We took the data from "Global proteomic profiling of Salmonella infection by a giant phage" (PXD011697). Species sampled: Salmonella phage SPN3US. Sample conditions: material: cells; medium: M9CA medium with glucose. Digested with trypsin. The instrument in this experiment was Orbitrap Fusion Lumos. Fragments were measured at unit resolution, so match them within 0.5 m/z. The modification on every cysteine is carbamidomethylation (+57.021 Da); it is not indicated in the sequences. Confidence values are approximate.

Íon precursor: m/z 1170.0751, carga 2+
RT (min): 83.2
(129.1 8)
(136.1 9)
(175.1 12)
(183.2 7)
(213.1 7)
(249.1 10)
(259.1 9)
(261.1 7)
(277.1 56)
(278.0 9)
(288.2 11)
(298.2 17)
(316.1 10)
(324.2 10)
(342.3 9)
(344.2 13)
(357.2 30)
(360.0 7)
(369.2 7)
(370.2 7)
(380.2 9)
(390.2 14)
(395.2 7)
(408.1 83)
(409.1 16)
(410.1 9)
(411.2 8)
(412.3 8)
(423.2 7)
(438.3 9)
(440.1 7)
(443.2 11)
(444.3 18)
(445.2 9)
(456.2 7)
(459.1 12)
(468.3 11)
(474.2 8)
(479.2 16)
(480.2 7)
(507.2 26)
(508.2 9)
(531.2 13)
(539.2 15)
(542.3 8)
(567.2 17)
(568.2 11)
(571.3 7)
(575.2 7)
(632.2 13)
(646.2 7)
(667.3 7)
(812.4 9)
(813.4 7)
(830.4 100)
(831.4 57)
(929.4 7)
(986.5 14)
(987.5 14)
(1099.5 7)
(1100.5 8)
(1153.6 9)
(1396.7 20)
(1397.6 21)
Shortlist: {"M(+15.99)EMVYCLPAELGVPTTSSPLK": 0.80, "MEM(+15.99)VYCLPAELGVPTTSSPLK": 0.15}
Observed mass: 2338.136 Da
Matched peaks (top candidate): 129.1 -> y1-H2O; 136.1 -> imm(Y); 249.1 -> a2; 259.1 -> b2-H2O; 277.1 -> b2; 357.2 -> y3; 380.2 -> a3; 390.2 -> b3-H2O; 408.1 -> b3; 409.1 -> b3 iso1; 444.3 -> y4; 479.2 -> a4; 507.2 -> b4; 508.2 -> b4 iso1; 531.2 -> y5; 632.2 -> y6; 812.4 -> b6-H2O or y8-H2O; 830.4 -> y8 or b6; 929.4 -> y9; 986.5 -> y10; 1099.5 -> y11; 1396.7 -> y14; 1397.6 -> y14 iso1